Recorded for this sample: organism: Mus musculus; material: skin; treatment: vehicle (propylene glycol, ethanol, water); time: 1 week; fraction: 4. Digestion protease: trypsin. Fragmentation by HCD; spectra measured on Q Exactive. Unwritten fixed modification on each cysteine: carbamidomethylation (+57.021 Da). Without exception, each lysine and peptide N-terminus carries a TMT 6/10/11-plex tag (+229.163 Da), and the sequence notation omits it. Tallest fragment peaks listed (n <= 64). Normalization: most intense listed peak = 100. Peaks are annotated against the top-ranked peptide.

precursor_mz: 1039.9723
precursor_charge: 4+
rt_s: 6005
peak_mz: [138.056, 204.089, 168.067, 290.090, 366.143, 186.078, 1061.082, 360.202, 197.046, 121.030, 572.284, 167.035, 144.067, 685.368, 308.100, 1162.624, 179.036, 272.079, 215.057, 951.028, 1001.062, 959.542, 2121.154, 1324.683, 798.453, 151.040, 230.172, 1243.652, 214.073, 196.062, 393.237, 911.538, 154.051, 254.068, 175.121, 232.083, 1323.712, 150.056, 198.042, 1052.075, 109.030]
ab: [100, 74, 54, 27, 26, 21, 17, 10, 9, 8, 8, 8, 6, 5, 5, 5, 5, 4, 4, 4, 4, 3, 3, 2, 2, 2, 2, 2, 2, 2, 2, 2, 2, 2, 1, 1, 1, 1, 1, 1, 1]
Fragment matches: 138.056 (oxonium HexNAc fragment) | 144.067 (oxonium HexNAc fragment) | 168.067 (oxonium HexNAc-2H2O) | 175.121 (y1) | 186.078 (oxonium HexNAc-H2O) | 204.089 (oxonium HexNAc) | 230.172 (intact tag) | 360.202 (y3) | 366.143 (oxonium HexHexNAc) | 393.237 (b1) | 572.284 (y5) | 685.368 (y6) | 798.453 (y7) | 911.538 (y8) | 959.542 (Y0++) | 1061.082 (Y1++) | 1162.624 (Y2++) | 1243.652 (Y3++) | 1324.683 (Y4++) | 2121.154 (Y1)
Matches:
- YTGNASALLILPDQGR, glycosylated (about 2239 Da of glycan, composition uncertain) (prob. 0.90)
Measured neutral mass: 4155.860 Da